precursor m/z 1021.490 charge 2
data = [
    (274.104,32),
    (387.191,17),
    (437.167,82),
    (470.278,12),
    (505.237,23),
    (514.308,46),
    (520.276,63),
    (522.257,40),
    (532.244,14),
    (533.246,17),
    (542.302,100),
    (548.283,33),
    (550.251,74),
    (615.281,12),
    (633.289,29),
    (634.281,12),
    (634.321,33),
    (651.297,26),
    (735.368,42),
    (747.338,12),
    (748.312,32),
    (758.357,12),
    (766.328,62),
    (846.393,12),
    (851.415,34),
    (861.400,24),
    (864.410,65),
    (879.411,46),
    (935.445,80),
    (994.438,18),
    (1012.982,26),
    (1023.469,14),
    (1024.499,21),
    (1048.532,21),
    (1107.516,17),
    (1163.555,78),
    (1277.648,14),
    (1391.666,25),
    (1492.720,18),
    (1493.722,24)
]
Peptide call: SGEYITDIN[+0.9840]LAETNPFEK, very high, 99%
Mods: deamidation on N9; Share of listed intensity explained: 75%; Cleavages seen: 12 of 17; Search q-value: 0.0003; Observed mass: 2040.965 Da; Order taken from the database: S1-E3, P15-K18
Matched peaks: 520.28 = y4, 634.32 = y5, 735.37 = y6, 864.41 = y7, 935.45 = y8, 1048.53 = y9, 1163.56 = y10, 1391.67 = y12, 1492.72 = y13, 274.10 = b3, 437.17 = b4, 550.25 = b5, 651.30 = b6, 766.33 = b7, 879.41 = b8, 994.44 = b9, 1107.52 = b10, 846.39 = y7-H2O, 532.24 = b5-H2O, 633.29 = b6-H2O, 748.31 = b7-H2O, 861.40 = b8-H2O, 522.26 = a5, 851.42 = a8, 1012.98 = precursor-NH3^2, 1493.72 = y13 M+1

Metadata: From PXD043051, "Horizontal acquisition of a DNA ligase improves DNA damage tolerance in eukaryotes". Derived from Adineta vaga. Sample details: material: whole animal soluble protein extract. The proteins were cleaved with trypsin. Mass spectrometer: timsTOF Pro.